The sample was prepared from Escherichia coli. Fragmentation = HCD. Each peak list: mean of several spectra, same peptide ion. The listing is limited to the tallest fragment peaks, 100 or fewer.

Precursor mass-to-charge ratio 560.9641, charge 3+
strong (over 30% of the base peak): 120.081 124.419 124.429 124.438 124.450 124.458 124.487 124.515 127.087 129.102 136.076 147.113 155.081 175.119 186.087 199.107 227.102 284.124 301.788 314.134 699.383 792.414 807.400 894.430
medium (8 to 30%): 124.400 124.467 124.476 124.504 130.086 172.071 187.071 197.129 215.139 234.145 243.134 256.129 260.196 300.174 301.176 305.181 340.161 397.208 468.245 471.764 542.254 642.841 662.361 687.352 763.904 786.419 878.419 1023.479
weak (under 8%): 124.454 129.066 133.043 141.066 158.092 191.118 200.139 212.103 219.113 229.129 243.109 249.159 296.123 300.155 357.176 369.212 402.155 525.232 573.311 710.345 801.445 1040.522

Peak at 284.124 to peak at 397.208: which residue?
The residue mass of leucine or isoleucine (L/I) is 113.084, which matches the gap of 113.084.

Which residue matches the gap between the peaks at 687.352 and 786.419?
A difference of 99.067 is observed; it matches valine (V), residue mass 99.068.

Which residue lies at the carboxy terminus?
The residue is arginine (R).

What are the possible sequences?
PGELNIDRVNAQQAR [99%]

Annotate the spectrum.
127.09 -> a_2, 155.08 -> b_2, 158.09 -> y_1-NH3, 175.12 -> y_1, 229.13 -> y_2-NH3, 256.13 -> a_3, 284.12 -> b_3, 300.16 -> internal-GEL, 357.18 -> internal-ELN, 369.21 -> a_4, 397.21 -> b_4, 471.76 -> y_8 2+, 573.31 -> y_5, 642.84 -> y_11 2+, 687.35 -> y_6, 699.38 -> y_12 2+, 763.90 -> y_13 2+, 786.42 -> y_7, 792.41 -> y_14 2+, 1040.52 -> y_9-NH3